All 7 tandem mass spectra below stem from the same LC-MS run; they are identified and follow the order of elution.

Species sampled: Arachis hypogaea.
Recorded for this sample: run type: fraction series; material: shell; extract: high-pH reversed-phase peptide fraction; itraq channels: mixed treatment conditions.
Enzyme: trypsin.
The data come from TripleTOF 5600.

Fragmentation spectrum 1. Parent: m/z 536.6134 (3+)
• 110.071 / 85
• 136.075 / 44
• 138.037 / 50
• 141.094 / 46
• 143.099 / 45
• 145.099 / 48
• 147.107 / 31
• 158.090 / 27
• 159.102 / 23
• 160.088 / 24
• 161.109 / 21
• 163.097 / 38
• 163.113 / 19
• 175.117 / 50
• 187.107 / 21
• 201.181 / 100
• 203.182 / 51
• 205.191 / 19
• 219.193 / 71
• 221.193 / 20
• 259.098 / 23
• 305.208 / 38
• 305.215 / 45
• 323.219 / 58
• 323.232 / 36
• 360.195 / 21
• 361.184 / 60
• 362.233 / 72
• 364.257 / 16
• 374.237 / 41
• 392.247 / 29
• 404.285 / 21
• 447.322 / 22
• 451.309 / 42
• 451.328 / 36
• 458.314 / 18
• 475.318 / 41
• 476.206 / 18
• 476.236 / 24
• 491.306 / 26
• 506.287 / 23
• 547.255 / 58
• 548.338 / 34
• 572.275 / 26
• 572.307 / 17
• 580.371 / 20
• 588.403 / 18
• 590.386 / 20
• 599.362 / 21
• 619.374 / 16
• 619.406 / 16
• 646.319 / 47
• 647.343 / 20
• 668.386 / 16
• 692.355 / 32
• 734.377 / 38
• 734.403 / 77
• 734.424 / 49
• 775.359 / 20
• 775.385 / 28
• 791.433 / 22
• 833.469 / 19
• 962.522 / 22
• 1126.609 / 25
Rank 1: (+304.21)-SVGADVEVADGER - secure
From protein: Coatomer subunit beta' (Ahy_A07g037365, A0A445CII9)
Peaks accounted for:
175.117 → y1+ +R
361.184 → y3+ +GE
476.206 → y4+ +D
547.255 → y5+ +A
646.319 → y6+ +V
775.359 → y7+ +E
392.247 → b1+ +(+304.21)-S
548.338 → b3+ +VG
619.374 → b4+ +A
734.403 → b5+ +D
833.469 → b6+ +V
962.522 → b7+ +E
158.090 → y1-NH3+
364.257 → a1+
305.215 → tag ion

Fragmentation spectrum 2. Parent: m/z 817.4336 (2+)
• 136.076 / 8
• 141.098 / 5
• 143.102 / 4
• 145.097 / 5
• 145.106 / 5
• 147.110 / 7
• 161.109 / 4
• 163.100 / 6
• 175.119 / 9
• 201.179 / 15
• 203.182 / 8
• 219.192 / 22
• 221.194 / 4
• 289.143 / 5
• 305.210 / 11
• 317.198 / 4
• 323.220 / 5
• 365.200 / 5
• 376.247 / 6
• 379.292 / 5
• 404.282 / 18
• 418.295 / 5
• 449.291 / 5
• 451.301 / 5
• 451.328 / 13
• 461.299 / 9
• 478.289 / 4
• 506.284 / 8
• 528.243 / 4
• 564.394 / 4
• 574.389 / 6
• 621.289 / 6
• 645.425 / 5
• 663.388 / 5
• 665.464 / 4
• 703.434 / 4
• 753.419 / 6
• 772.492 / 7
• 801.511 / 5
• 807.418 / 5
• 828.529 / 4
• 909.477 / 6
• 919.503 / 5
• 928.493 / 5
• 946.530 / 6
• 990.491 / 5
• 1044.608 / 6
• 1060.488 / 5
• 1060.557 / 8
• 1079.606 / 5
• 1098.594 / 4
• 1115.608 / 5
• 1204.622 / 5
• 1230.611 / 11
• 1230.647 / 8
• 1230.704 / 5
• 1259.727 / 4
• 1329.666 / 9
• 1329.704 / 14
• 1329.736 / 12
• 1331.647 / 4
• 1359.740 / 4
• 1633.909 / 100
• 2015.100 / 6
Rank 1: (+304.21)-VGIAGVPDDTVMR - probable
Peaks accounted for:
175.119 → y1+ +R
506.284 → y4+ +TVM
1060.488 → y10+
1230.611 → y12+ +GI
404.282 → b1+ +(+304.21)-V
461.299 → b2+ +G
574.389 → b3+ +I
645.425 → b4+ +A
801.511 → b6+ +GV
305.210 → tag ion

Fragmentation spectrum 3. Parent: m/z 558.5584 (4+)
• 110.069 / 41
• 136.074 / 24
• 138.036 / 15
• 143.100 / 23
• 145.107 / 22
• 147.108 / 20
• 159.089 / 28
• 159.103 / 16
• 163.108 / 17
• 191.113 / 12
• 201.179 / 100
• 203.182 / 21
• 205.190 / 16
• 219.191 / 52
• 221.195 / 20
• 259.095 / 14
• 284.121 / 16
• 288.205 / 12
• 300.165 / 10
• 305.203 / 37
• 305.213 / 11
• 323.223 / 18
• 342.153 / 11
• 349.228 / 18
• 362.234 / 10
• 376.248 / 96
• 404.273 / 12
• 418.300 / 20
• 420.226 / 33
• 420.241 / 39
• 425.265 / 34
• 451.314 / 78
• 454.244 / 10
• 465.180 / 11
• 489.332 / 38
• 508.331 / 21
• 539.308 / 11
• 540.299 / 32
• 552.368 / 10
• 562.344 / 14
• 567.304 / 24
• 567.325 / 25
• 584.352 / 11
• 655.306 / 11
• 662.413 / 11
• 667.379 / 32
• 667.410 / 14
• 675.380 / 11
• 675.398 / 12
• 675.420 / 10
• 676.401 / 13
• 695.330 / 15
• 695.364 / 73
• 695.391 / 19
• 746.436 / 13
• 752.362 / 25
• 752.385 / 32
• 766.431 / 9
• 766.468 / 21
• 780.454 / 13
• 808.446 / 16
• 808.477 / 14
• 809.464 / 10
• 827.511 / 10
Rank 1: (+304.21)-AIADAESGNTVAFATGK(+304.21) - probable
Peaks accounted for:
451.314 → y1+ +K(+304.21)
508.331 → y2+ +G
305.203 → y3++ +T
376.248 → b1+ +(+304.21)-A
489.332 → b2+ +I
675.398 → b4+ +AD
746.436 → b5+ +A
662.413 → y4-H2O+
305.213 → tag ion

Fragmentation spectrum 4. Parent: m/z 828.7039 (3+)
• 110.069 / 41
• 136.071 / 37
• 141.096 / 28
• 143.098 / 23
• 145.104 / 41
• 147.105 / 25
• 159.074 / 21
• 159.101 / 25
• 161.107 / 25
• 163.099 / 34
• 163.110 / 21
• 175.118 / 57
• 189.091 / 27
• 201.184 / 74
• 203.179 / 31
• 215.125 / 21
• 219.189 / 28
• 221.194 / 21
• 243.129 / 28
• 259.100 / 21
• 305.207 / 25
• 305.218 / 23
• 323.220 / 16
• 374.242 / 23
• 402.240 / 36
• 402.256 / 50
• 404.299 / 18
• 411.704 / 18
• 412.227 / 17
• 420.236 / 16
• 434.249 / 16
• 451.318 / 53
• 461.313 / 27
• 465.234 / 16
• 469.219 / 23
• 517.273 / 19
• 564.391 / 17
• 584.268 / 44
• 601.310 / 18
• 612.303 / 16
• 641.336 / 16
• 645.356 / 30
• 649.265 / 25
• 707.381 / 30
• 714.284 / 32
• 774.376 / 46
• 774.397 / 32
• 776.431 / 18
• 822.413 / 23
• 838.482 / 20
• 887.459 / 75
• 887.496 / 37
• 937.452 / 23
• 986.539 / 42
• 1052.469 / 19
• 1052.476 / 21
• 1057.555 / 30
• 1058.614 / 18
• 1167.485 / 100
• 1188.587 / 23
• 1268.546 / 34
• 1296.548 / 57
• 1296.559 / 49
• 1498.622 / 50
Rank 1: (+304.21)-RMDDDDDEMAVIEQDVQR - secure
Peaks accounted for:
175.118 → y1+ +R
402.240 → y3+ +VQ
517.273 → y4+ +D
774.376 → y6+ +EQ
887.459 → y7+ +I
986.539 → y8+ +V
1057.555 → y9+ +A
1188.587 → y10+ +M
461.313 → b1+ +(+304.21)-R
707.381 → b3+ +MD
822.413 → b4+ +D
411.704 → b4++
937.452 → b5+ +D
469.219 → b5++
1052.469 → b6+ +D
1167.485 → b7+ +D
1296.548 → b8+ +E
714.284 → b9++ +M
1498.622 → b10+ +A

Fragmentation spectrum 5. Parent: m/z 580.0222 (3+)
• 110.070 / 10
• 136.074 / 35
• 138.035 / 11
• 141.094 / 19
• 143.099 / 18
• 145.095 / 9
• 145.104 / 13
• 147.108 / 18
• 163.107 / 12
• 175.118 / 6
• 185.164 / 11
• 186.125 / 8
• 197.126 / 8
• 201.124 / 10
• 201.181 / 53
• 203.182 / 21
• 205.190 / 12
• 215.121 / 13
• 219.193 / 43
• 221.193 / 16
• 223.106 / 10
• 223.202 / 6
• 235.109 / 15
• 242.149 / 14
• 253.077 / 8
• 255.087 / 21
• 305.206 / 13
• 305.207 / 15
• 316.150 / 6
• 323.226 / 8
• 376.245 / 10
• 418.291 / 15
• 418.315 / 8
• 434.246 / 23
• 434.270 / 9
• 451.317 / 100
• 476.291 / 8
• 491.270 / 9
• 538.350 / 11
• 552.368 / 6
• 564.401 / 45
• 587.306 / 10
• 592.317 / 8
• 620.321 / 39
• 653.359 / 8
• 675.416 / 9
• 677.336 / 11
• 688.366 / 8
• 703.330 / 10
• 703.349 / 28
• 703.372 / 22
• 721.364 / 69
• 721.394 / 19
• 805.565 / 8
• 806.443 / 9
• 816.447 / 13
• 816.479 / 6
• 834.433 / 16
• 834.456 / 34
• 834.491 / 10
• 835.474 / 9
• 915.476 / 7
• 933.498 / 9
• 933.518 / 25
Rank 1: (+304.21)-EGETIVLQLK(+304.21) - secure
Peaks accounted for:
451.317 → y1+ +K(+304.21)
564.401 → y2+ +L
491.270 → b2+ +(+304.21)-EG
620.321 → b3+ +E
721.364 → b4+ +T
834.456 → b5+ +I
933.518 → b6+ +V
703.349 → b4-H2O+
816.447 → b5-H2O+
592.317 → a3+

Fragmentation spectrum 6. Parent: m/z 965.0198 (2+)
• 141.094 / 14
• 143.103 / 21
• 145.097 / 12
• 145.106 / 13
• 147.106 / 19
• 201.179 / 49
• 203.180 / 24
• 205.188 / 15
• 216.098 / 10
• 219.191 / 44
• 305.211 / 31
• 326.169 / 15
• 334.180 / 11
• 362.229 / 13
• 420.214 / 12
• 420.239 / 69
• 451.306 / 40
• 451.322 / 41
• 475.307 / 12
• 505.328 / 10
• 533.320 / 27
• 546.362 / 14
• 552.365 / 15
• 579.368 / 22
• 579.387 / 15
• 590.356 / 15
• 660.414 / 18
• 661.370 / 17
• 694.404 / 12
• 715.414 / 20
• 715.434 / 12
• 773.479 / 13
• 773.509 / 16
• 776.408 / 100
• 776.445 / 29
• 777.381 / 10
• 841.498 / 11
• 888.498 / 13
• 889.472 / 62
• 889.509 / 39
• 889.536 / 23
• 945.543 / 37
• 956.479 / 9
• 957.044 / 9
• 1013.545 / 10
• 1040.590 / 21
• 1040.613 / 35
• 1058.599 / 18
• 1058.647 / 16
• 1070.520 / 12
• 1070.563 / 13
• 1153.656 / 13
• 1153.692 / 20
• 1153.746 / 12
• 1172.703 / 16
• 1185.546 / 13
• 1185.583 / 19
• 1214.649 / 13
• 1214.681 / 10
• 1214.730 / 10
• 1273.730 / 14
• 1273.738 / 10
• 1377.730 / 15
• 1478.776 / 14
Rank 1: (+304.21)-DLGADLPIDYTK(+304.21) - secure
From protein: Enoyl reductase (ER) domain-containing protein (Ahy_A06g029967, A0A445CUR8)
Peaks accounted for:
451.322 → y1+ +K(+304.21)
552.365 → y2+ +T
715.434 → y3+ +Y
1040.590 → y6+ +PID
1153.692 → y7+ +L
420.239 → b1+ +(+304.21)-D
533.320 → b2+ +L
590.356 → b3+ +G
661.370 → b4+ +A
776.408 → b5+ +D
889.509 → b6+ +L
1214.649 → b9+ +PID
1377.730 → b10+ +Y
1478.776 → b11+ +T
505.328 → a2+
326.169 → int(DLP)
305.211 → tag ion

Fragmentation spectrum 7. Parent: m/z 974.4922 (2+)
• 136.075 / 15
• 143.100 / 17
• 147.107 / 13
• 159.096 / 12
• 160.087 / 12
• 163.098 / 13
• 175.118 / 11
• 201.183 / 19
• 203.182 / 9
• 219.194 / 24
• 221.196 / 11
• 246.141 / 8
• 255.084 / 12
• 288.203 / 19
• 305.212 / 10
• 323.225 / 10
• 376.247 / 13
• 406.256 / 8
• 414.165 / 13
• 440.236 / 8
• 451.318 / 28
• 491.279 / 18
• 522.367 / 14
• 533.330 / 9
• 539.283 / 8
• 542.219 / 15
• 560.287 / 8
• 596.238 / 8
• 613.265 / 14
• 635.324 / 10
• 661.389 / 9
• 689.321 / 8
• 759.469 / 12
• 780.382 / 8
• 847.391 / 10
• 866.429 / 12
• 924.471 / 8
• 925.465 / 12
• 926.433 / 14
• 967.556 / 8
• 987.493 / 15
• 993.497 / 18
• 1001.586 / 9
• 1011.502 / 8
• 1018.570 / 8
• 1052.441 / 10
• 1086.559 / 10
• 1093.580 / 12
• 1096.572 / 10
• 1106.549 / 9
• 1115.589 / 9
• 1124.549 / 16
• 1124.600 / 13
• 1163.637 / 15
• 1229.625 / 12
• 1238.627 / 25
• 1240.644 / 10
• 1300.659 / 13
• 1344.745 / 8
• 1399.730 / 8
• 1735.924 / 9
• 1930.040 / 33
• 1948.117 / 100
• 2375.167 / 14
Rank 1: (+304.21)-TLEDVVGQIEEQQR - probable
Peaks accounted for:
175.118 → y1+ +R
560.287 → y4+ +EQQ
689.321 → y5+ +E
987.493 → y8+ +GQI
1086.559 → y9+ +V
1300.659 → y11+ +DV
406.256 → b1+ +(+304.21)-T
1018.570 → b7+
305.212 → tag ion